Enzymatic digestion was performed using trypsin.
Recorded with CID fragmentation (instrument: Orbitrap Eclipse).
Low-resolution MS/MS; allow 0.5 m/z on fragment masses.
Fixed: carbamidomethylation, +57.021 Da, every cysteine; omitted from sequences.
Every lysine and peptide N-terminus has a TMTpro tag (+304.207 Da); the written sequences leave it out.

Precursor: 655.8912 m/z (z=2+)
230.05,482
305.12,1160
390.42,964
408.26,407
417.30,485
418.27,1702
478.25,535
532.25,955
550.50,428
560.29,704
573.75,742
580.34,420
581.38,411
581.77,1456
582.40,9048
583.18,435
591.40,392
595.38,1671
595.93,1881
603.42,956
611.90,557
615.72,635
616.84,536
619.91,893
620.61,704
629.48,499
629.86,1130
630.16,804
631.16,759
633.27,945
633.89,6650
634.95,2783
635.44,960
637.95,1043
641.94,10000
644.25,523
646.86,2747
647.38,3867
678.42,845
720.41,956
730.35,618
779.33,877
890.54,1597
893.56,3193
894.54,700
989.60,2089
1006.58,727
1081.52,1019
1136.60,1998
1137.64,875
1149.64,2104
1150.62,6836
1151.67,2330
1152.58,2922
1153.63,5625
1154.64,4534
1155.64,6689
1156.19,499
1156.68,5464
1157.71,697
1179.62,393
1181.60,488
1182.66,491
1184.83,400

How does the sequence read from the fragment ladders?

Neutral precursor mass: 1309.768 Da, from m/z 655.8912 at charge 2+.

With water plus a proton (19.018) as the starting point, the y ladder from the C-terminus reads:
y? 478.25: +459.23 = residues not identified by this step
y? 591.40: +113.15 = L/I
y? 678.42: +87.02 = S
y? 779.33: +100.91 = T
y? 893.56: +114.23 = N
Remaining mass between the last y ion and MH+: 417.22 = L/I with the terminal +304.21

b series (read from the N-terminus; start 1.007, a proton):
b1 418.27: +417.26 = L/I with the terminal +304.21
b2 532.25: +113.98 = N
b3 633.27: +101.02 = T
b4 720.41: +87.14 = S
b6 890.54: +170.13 = a gap that could be A + V, or G + L/I
b7 989.60: +99.06 = V
b8 1136.60: +147.00 = F
Delta mass, final b ion to full peptide (MH+ minus water): 156.16 = R

Joining the ladders at b 890.54 and y 478.25: 57.01 = G

The matched peptide is LNTSLGVFR, calculated mass 1309.768 Da. The masses do not tell L from I, so that choice is not read from the ladders.

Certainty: 0.99
Fragment matches: 893.56 (y8), 646.86 (precursor-H2O(2+)), 989.60 (b7), 1136.60 (b8), 418.27 (b1), 890.54 (b6), 305.12 (y2-NH3), 390.42 (y7(2+) or a1), 720.41 (b4), 532.25 (b2), 633.27 (b3), 779.33 (y7), 1137.64 (b8 13C), 678.42 (y6), 894.54 (y8 13C), 478.25 (y4), 591.40 (y5)